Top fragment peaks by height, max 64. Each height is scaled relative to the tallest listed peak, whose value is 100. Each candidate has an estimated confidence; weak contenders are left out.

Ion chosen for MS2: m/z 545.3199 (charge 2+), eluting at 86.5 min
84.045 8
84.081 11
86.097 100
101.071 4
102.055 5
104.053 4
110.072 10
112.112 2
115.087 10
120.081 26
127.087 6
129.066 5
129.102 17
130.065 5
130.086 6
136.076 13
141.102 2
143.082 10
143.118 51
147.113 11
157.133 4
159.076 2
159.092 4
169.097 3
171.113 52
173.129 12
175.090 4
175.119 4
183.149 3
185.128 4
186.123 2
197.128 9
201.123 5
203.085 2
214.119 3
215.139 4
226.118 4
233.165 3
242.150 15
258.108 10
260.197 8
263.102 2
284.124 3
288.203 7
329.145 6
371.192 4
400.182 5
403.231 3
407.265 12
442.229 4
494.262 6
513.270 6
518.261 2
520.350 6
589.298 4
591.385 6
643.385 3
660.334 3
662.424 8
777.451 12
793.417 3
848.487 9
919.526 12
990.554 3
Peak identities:
147.113 → y(1)
260.197 → y(2)
407.265 → y(3)
520.350 → y(4)
591.385 → y(5)
662.424 → y(6)
777.451 → y(7)
848.487 → y(8)
919.526 → y(9)
990.554 → y(10)
171.113 → b(2)
242.150 → b(3)
129.102 → y(1)-H2O
130.086 → y(1)-NH3
143.118 → a(2)
115.087 → internal AA-CO
143.082 → internal AA
157.133 → internal AL-CO
185.128 → internal AL
214.119 → internal AAA
258.108 → internal AAD
329.145 → internal AAAD
371.192 → internal DAAL
403.231 → internal AALF
84.081 → immonium K-NH3
86.097 → immonium L/I
120.081 → immonium F
Proposed sequence: VAAADAALFLK
P(correct): 0.99
PTMs: none
Chemical formula: C51H84N12O14
Monoisotopic mass: 1088.6230 Da
Precursor error: +2.1 ppm
Bonds covered: 10 of 10
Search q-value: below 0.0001
Observed mass: 1088.625 Da
Order not fixed by the main ion series: none

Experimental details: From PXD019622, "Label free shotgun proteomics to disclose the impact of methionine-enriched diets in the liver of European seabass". The sample derives from Dicentrarchus labrax. Conditions of this sample: material: liver; time: 85 days of feeding. enzyme=trypsin. Instrument for these spectra: Q Exactive.